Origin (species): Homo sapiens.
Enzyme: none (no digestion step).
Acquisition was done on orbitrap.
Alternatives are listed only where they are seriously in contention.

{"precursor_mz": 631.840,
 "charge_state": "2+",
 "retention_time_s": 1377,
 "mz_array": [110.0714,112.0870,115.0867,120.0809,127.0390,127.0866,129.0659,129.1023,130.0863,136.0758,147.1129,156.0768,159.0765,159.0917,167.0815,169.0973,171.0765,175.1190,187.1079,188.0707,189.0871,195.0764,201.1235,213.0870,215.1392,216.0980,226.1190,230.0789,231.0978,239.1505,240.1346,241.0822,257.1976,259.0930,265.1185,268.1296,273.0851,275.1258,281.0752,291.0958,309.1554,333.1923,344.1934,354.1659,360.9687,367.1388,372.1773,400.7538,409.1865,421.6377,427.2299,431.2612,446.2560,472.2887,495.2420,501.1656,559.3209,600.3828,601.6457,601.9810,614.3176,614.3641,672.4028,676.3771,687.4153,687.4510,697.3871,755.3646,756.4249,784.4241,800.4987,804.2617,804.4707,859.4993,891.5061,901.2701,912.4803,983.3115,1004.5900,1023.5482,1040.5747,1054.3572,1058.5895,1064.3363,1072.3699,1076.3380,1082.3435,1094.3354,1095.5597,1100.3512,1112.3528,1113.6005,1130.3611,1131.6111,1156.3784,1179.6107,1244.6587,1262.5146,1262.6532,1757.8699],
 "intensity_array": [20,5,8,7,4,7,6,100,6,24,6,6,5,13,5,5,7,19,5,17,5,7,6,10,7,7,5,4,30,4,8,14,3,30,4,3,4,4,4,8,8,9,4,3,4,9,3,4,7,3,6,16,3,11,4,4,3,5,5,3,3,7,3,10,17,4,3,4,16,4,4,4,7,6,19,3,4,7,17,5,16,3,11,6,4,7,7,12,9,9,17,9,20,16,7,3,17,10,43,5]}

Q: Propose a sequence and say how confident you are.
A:
#1 EELSKKSQKW (confidence 0.99)

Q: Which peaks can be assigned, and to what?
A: y2 at 333.19; y5 at 676.38; y6 at 804.47; y7 at 891.51; y7++ at 446.26; y8 at 1004.59; b2 at 259.09; b3 at 372.18; b9 at 1058.59; b2-H2O at 241.08; b3-H2O at 354.17; b6-H2O at 697.39; b7-H2O at 784.42; b8-H2O at 912.48; b9-H2O at 1040.57; a2 at 231.10; int. KSQ at 344.19; int. SKKS at 431.26; int. KKSQ at 472.29; imm(W) at 159.09

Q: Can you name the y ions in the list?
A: y2, y5, y6, y7 and y8.